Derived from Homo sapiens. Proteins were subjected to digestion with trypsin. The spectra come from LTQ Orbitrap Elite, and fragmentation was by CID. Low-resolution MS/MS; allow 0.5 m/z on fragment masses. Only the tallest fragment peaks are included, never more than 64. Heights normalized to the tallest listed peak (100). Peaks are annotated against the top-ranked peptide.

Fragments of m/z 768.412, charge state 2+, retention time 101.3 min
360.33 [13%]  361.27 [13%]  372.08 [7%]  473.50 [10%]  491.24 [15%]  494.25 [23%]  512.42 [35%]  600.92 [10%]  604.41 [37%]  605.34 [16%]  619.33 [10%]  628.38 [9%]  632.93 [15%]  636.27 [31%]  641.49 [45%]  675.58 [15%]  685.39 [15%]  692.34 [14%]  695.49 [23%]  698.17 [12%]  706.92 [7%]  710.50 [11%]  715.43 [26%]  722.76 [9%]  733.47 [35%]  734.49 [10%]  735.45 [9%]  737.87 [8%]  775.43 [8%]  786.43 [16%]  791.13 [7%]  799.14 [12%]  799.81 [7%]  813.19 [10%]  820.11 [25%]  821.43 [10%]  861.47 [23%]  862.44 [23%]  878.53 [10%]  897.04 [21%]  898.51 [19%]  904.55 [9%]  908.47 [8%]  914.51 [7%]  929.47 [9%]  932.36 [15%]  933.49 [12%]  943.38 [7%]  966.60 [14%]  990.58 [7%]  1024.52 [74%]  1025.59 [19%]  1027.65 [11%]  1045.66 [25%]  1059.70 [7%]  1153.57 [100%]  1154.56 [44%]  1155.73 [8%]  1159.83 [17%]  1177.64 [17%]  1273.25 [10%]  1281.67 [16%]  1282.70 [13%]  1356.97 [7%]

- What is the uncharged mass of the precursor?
  1534.809 Da, obtained as 2 × (m/z − 1.00728).

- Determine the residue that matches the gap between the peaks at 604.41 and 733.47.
  Difference 129.06, in line with glutamate (E) (residue mass 129.04).

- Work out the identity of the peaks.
    360.33 y3
  491.24 y4
  494.25 b4-18
  512.42 b4
  604.41 y5
  605.34 y5 13C
  641.49 y10^2+
  698.17 y11^2+
  715.43 y6-18
  733.47 y6
  734.49 y6 13C
  775.43 a6
  786.43 b6-17
  861.47 y7
  904.55 a7
  914.51 b7-18
  932.36 b7
  1024.52 y8
  1025.59 y8 13C
  1027.65 b8-18
  1045.66 b8
  1153.57 y9
  1154.56 y9 13C
  1281.67 y10
  1282.70 y10 13C

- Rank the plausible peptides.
  (+27.99)-LLKEYQELMNVK
Conf.: 85%
Other candidates: something unlisted (15%)